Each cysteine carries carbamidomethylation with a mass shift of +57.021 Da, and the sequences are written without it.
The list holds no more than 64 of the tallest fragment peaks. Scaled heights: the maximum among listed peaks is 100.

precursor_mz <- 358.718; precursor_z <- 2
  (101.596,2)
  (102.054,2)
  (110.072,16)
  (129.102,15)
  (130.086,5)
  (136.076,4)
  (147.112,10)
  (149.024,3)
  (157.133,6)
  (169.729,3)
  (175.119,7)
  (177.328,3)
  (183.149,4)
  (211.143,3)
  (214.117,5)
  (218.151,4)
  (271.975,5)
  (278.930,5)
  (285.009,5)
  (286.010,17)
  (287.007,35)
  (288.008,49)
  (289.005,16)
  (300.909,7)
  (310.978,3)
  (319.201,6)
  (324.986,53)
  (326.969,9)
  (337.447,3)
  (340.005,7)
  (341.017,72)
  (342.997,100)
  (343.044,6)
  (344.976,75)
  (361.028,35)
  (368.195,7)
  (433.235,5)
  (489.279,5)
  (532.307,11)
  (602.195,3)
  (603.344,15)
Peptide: IAVNTAK (prob. 0.90)
Modified residues: none | Calculated monoisotopic mass: 715.4228 Da | Bond coverage: 6 of 6 | Protein's organism: Vibrio cholerae | Order not fixed by the main ion series: none
What each peak is:
  (101.596,2) "?"
  (102.054,2) "?"
  (110.072,16) "?"
  (129.102,15) "y1-H2O+"
  (130.086,5) "y1-NH3+"
  (136.076,4) "?"
  (147.112,10) "y1+"
  (149.024,3) "?"
  (157.133,6) "a2+"
  (169.729,3) "?"
  (175.119,7) "?"
  (177.328,3) "?"
  (183.149,4) "?"
  (211.143,3) "?"
  (214.117,5) "?"
  (218.151,4) "y2+"
  (271.975,5) "?"
  (278.930,5) "?"
  (285.009,5) "?"
  (286.010,17) "?"
  (287.007,35) "?"
  (288.008,49) "?"
  (289.005,16) "?"
  (300.909,7) "?"
  (310.978,3) "?"
  (319.201,6) "y3+"
  (324.986,53) "?"
  (326.969,9) "?"
  (337.447,3) "?"
  (340.005,7) "?"
  (341.017,72) "?"
  (342.997,100) "?"
  (343.044,6) "?"
  (344.976,75) "?"
  (361.028,35) "?"
  (368.195,7) "?"
  (433.235,5) "y4+"
  (489.279,5) "?"
  (532.307,11) "y5+"
  (602.195,3) "?"
  (603.344,15) "y6+"

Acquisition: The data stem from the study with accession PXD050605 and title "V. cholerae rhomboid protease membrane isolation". Species sampled: Vibrio cholerae O1 biovar El Tor str. N16961. Protease used: trypsin. Measurements were performed with Orbitrap Fusion Lumos as the instrument.